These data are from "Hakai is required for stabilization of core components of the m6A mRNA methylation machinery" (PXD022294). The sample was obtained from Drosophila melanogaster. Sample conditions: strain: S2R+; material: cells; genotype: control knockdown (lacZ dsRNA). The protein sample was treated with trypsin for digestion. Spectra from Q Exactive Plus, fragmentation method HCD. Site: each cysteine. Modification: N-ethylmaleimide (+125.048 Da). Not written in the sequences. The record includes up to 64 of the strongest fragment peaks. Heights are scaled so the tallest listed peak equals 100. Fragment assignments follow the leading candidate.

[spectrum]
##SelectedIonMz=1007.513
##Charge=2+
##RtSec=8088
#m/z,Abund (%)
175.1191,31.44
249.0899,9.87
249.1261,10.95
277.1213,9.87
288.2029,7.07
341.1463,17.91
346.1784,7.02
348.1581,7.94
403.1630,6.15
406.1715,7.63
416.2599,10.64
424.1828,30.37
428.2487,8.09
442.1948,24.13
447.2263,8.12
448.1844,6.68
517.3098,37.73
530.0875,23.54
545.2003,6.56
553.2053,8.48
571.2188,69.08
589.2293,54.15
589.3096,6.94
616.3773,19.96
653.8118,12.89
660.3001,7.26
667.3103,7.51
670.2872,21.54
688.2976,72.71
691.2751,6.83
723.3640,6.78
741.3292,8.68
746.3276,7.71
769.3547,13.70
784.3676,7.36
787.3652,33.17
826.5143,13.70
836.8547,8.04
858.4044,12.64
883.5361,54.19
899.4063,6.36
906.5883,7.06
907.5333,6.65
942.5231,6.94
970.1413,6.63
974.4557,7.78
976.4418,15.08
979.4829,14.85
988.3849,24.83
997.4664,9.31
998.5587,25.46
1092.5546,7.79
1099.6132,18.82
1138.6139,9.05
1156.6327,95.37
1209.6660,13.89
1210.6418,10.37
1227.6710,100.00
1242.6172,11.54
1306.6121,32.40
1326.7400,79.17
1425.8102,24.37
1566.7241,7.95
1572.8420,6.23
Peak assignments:
y1: 175.1191
TM(+15.99) internal: 249.0899
y2: 288.2029
b3: 341.1463
M(+15.99)VV internal: 346.1784
TM(+15.99)V internal: 348.1581
y3: 416.2599
b4-18: 424.1828
b4: 442.1948
TM(+15.99)VV internal: 447.2263
y4: 517.3098
b5-18: 571.2188
b5: 589.2293
y5: 616.3773
a6: 660.3001
b6-18: 670.2872
b6: 688.2976
b7-64: 723.3640
b7-18: 769.3547
b7: 787.3652
y7: 826.5143
b8: 858.4044
y8: 883.5361
y9: 998.5587
y10: 1099.6132
y11-18: 1138.6139
y11: 1156.6327
y12-18: 1209.6660
y12-17: 1210.6418
y12: 1227.6710
y13: 1326.7400
y14: 1425.8102
y15: 1572.8420
Candidates:
- (+26.02)-EGQTM(+15.99)VVAGTDGPIVTQIR (prob. 85%)
PTMs: an acetaldehyde adduct on the N-terminus and oxidation on M5; Monoisotopic mass: 2013.0201 Da; Cleavages seen: 15 of 18; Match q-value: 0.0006; Observed mass: 2013.011 Da; Residues the ladder does not order: E1-Q3, P13-I14